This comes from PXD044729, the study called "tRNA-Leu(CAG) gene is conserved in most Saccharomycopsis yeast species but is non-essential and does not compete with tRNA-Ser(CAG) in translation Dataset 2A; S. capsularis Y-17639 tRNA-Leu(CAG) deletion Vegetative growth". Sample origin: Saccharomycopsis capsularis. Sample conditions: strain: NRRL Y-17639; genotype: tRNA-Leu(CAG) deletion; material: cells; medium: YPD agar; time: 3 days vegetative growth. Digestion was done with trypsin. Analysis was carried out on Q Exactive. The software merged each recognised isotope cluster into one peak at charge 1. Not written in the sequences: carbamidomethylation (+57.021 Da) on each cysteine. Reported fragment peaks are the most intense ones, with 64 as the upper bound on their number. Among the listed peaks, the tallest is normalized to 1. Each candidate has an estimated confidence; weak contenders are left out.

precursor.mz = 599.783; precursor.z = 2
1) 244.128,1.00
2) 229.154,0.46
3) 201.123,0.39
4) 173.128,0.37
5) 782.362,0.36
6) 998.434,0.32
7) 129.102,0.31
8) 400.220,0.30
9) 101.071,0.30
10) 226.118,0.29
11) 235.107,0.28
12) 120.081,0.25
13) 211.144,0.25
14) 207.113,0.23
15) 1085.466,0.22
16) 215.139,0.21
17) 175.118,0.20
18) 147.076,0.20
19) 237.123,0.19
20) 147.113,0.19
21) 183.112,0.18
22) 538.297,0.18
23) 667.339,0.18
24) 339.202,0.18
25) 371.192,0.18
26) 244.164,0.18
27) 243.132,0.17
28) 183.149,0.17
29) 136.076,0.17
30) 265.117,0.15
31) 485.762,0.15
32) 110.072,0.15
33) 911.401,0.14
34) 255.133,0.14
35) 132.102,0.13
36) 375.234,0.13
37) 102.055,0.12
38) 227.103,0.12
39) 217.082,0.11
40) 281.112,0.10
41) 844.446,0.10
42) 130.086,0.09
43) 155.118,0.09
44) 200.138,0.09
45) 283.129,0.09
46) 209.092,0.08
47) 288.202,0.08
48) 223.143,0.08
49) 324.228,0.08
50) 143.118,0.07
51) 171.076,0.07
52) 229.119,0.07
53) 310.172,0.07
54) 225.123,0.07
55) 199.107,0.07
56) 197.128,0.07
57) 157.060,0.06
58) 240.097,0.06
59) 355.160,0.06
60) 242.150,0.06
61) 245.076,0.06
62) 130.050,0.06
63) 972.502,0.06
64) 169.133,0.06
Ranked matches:
1. LSSEDEYSLR (very high)
Elemental formula: C50H79N13O21
Protein: Bud4 protein (DASC09_010130, A0AAV5QHQ8)
Peak annotations:
1) 244.128,1.00 ?
2) 229.154,0.46 ?
3) 201.123,0.39 b2
4) 173.128,0.37 a2
5) 782.362,0.36 y6
6) 998.434,0.32 y8
7) 129.102,0.31 ?
8) 400.220,0.30 ?
9) 101.071,0.30 ?
10) 226.118,0.29 ?
11) 235.107,0.28 ?
12) 120.081,0.25 ?
13) 211.144,0.25 ?
14) 207.113,0.23 ?
15) 1085.466,0.22 y9
16) 215.139,0.21 ?
17) 175.118,0.20 y1
18) 147.076,0.20 ?
19) 237.123,0.19 ?
20) 147.113,0.19 ?
21) 183.112,0.18 b2-H2O
22) 538.297,0.18 y4
23) 667.339,0.18 y5
24) 339.202,0.18 ?
25) 371.192,0.18 ?
26) 244.164,0.18 ?
27) 243.132,0.17 ?
28) 183.149,0.17 ?
29) 136.076,0.17 immonium Y
30) 265.117,0.15 ?
31) 485.762,0.15 ?
32) 110.072,0.15 ?
33) 911.401,0.14 y7
34) 255.133,0.14 ?
35) 132.102,0.13 ?
36) 375.234,0.13 y3
37) 102.055,0.12 immonium E
38) 227.103,0.12 ?
39) 217.082,0.11 ?
40) 281.112,0.10 ?
41) 844.446,0.10 ?
42) 130.086,0.09 ?
43) 155.118,0.09 ?
44) 200.138,0.09 ?
45) 283.129,0.09 ?
46) 209.092,0.08 ?
47) 288.202,0.08 y2
48) 223.143,0.08 ?
49) 324.228,0.08 ?
50) 143.118,0.07 ?
51) 171.076,0.07 ?
52) 229.119,0.07 ?
53) 310.172,0.07 ?
54) 225.123,0.07 ?
55) 199.107,0.07 ?
56) 197.128,0.07 ?
57) 157.060,0.06 ?
58) 240.097,0.06 ?
59) 355.160,0.06 ?
60) 242.150,0.06 ?
61) 245.076,0.06 ?
62) 130.050,0.06 ?
63) 972.502,0.06 ?
64) 169.133,0.06 ?